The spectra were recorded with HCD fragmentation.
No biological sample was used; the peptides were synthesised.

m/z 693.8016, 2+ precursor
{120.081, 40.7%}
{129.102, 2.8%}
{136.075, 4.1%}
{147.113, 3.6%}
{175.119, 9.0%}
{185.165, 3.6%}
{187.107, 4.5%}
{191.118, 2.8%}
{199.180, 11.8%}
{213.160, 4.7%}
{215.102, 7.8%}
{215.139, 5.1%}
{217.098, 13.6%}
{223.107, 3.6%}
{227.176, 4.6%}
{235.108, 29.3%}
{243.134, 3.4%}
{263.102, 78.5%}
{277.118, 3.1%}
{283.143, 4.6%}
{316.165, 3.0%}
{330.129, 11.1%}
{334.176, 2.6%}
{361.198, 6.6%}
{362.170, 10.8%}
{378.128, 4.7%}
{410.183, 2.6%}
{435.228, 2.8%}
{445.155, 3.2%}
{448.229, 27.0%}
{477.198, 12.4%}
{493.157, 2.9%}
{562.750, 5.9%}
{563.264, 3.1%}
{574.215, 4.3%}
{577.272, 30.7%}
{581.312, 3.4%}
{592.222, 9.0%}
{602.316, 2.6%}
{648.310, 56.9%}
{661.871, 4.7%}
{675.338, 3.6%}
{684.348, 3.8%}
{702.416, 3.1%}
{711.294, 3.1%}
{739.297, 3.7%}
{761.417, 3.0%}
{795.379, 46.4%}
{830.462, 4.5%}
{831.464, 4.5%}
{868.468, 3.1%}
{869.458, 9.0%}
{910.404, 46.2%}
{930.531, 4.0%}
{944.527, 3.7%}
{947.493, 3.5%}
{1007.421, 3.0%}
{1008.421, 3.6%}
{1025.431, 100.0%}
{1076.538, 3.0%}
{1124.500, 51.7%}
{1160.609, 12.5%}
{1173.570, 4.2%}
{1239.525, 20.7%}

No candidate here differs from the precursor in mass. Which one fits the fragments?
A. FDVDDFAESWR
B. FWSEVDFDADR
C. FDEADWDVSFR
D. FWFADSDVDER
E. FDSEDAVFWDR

A - FDVDDFAESWR. b and y ions with a match: 16 for A, 2 for B, 5 for C, 2 for D and 5 for E.

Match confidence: firm
Annotation:
ion	m/z
immonium F	120.081
y1	175.119
int DV-CO	187.107
int DV	215.102
a2	235.108
b2	263.102
int DVD	330.129
a3	334.176
y2	361.198
b3	362.170
int DDF	378.128
int DVDD	445.155
y3	448.229
b4	477.198
y9^2+	562.750
b5-H2O	574.215
y4	577.272
b5	592.222
y5	648.310
a6	711.294
b6	739.297
y6	795.379
y7	910.404
y8-H2O	1007.421
y8-H2O isotope	1008.421
y8	1025.431
y9	1124.500
y10	1239.525